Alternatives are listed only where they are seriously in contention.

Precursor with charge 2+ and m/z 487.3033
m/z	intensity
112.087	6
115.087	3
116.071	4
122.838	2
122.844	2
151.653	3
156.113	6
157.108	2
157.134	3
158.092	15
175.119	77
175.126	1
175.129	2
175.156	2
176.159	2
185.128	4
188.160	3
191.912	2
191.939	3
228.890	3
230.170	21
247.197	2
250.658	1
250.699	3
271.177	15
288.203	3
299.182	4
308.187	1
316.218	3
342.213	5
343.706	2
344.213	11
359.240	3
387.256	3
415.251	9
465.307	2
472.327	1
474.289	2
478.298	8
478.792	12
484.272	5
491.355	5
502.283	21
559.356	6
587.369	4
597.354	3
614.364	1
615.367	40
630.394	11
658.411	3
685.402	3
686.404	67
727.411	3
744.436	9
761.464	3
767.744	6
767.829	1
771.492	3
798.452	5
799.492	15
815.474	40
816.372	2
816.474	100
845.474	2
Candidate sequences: {"(tmt)-NASLALR": "99%"}
Mods: a TMT 6/10/11-plex tag on the N-terminus; Formula: C39[13C]4H77N12[15N]O12; Explained intensity: 62%; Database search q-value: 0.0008; Source protein: Iron-sulfur cluster biosynthesis family protein (BWR10_13745, A0A2A5L652); Protein's organism: Lacticaseibacillus rhamnosus; Precursor neutral mass: 972.592 Da
Fragment matches:
imm R-NH3: 112.09
y1-H2O+: 157.11
int(LA-CO): 157.13
y1-NH3+: 158.09
y1+: 175.12
int(LA): 185.13
intact tag: 230.17
y2-NH3+: 271.18
y2+: 288.20
a1+: 316.22
y3-NH3+: 342.21
b1+: 344.21
y3+: 359.24
a2+: 387.26
b2+: 415.25
y4+: 472.33
a3+: 474.29
precursor-H2O++: 478.30
precursor-NH3++: 478.79
b3-H2O+: 484.27
b3+: 502.28
y5+: 559.36
a4+: 587.37
b4-H2O+: 597.35
b4+: 615.37
y6+: 630.39
a5+: 658.41
b5+: 686.40
a6+: 771.49
b6+: 799.49

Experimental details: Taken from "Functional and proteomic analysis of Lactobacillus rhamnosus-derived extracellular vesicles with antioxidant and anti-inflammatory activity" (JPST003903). The sample under study is from Lacticaseibacillus rhamnosus. Conditions of this sample: strain: BS-Pro-8 (KCTC 15876BP); material: bacterial vesicles (extracellular vesicles and cell-derived vesicles, pooled); method: TMT 6-plex, nano-LC C18, Orbitrap Exploris 480; tmt channels: extracellular vesicles and cell-derived vesicles. The protease here was trypsin. Peptides were fragmented with HCD.